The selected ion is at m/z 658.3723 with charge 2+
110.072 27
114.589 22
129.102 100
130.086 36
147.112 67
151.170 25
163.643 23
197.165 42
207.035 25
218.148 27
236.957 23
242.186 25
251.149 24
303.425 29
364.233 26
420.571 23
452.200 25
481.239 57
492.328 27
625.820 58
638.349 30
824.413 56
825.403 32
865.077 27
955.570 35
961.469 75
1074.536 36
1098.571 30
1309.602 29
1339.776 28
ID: KIIHDALSGYAK
ID confidence: 0.99
Other candidates: none
Monoisotopic mass: 1314.7296 Da
Share of listed intensity explained: 51%
Bond coverage: 6 of 11
Protein: RNA-binding protein KhpB (khpB, A0ABM5M374)
Protein positions: 175-186
Species: Bacillus atrophaeus
Labelled peaks: y1 +K at 147.112, y2 +A at 218.148, y6 at 638.349, y8 +DA at 824.413, y9 +H at 961.469, y9^2 at 481.239, b2 +KI at 242.186, b4 +IH at 492.328, y1-H2O at 129.102, y1-NH3 at 130.086, int(IIH) at 364.233, H immonium at 110.072

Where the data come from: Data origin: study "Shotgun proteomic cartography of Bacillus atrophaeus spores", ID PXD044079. Organism(s): Bacillus atrophaeus ATCC 9372. Recorded for this sample: strain: ATCC 9372; material: spores; extract: SDS-PAGE single band, trypsin digest. The digestion used trypsin. The mass spectrometer was Q Exactive HF.